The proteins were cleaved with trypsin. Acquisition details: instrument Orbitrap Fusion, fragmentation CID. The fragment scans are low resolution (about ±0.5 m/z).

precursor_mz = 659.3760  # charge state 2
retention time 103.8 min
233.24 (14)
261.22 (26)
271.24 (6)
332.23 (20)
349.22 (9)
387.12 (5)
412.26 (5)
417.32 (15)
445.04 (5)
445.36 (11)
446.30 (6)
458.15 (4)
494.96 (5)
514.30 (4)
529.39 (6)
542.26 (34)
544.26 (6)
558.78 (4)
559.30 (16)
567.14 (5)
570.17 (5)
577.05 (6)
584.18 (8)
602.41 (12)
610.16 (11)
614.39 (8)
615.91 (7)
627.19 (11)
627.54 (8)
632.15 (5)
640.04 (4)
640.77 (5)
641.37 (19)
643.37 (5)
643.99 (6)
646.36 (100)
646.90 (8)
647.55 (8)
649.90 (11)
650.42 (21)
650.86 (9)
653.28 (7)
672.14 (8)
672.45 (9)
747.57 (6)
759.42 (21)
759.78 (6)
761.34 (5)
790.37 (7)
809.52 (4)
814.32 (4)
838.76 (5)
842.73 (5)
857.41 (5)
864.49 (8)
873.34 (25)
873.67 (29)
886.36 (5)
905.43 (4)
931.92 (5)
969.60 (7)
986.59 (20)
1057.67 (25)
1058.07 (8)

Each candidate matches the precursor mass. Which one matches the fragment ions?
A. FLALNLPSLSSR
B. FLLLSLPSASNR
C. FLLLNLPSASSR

A; FLALNLPSLSSR.

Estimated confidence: 99%
Ion assignments:
y6+	646.36
b5-NH3+	542.26
b2+	261.22
y10+	1057.67
y7+	759.42
p-H2O++	650.42
b3+	332.23
y9+	986.59
b5+	559.30
a4+	417.32
a2+	233.24
b4+	445.36
b6+	672.45
y3+	349.22
y10++	529.39